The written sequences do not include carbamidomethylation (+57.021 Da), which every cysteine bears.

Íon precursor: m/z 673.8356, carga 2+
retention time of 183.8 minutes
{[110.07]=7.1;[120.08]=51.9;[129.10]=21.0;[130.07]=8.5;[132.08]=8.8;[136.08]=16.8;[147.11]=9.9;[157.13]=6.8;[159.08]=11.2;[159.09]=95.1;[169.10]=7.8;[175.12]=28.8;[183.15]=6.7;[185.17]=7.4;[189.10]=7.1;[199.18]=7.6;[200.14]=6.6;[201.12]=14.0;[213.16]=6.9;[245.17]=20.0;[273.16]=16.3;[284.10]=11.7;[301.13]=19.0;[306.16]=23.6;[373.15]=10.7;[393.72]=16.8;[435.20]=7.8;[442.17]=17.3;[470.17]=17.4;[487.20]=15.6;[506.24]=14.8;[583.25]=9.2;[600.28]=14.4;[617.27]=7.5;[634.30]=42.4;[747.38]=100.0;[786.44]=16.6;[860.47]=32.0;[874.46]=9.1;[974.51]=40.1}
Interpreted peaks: y1 +R at 175.12 | y2 +M at 306.16 | y3 +E at 435.20 | y4 +A at 506.24 | y5 +Q at 634.30 | y6 +I at 747.38 | y7 +I at 860.47 | y8 +N at 974.51 | b3 +N(+0.98)AW at 373.15 | b4 +N at 487.20 | b5 +I at 600.28 | y5-NH3 at 617.27 | b4-NH3 at 470.17 | b5-NH3 at 583.25 | a2 at 159.08 | internal WN at 301.13 | imm W at 159.09
Proposed peptide: N(+0.98)AWNIIQAEMR
Confidence in the match: 99%
Molecular formula: C58H91N17O18S
Precursor error: +8.7 ppm
Intensity explained: 62%
Protein's organism: Homo sapiens
Measured neutral mass: 1345.657 Da
Residues whose order the peaks leave open: N1-W3

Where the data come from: The biological source of the sample is Homo sapiens. Enzymatic digestion was performed using trypsin. Precursors were fragmented using HCD.